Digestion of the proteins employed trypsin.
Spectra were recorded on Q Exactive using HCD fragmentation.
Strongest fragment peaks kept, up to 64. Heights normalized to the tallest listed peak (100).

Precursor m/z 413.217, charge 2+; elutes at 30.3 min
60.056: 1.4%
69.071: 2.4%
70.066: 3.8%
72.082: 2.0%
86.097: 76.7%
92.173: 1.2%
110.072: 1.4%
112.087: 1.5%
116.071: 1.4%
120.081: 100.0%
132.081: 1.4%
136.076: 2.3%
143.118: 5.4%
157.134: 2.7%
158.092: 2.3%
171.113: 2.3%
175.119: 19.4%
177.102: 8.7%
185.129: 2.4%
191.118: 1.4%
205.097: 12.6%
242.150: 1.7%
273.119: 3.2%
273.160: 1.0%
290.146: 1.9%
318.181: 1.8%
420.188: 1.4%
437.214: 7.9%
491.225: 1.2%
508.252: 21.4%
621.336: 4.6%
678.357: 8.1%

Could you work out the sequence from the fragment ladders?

Precursor m/z 413.217, charge 2+, neutral mass 824.419 Da.

The y ladder begins at 19.018 (water plus a proton) and is read from the C-terminus:
y1 175.119: +156.101 = R
y2 290.146: +115.027 = D
y3 437.214: +147.068 = F
y4 508.252: +71.038 = A
y5 621.336: +113.084 = L/I
y6 678.357: +57.021 = G
Mass difference, last y ion to MH+: 147.07 = F

b series | from N-terminus | start H+ (1.007):
b2 205.097: +204.090 = a gap, perhaps F + G
b3 318.181: +113.084 = L/I

The match is the peptide FGIAFDR. Its calculated mass is 824.418 Da. The ladders do not distinguish L from I.

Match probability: 99%
Fragment matches: y1 at 175.119, y2 at 290.146, y3 at 437.214, y4 at 508.252, y5 at 621.336, y6 at 678.357, b2 at 205.097, b3 at 318.181, y1-NH3 at 158.092, y2-NH3 at 273.119, y3-NH3 at 420.188, y4-NH3 at 491.225, a2 at 177.102, int GI-CO at 143.118, int IA-CO at 157.134, int GI at 171.113, int IA at 185.129, int GIA at 242.150, imm(L/I) at 86.097, imm(R-NH3) at 112.087, imm(F) at 120.081